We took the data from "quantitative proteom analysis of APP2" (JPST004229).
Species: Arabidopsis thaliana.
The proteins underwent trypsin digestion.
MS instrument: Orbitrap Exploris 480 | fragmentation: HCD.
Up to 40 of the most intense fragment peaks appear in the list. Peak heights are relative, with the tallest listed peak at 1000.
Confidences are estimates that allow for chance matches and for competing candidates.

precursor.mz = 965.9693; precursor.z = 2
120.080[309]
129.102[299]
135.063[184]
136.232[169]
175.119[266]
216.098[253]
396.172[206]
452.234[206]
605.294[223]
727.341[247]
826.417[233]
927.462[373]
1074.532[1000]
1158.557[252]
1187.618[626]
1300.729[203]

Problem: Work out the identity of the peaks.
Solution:
- 175.12: y1 +R
- 727.34: y5
- 826.42: y6 +V
- 927.46: y7 +T
- 1074.53: y8 +F
- 1187.62: y9 +L
- 216.10: b2 +NT
- 120.08: Imm-F

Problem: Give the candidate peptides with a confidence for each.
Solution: NTDGENLLFTVFNQYR - 99%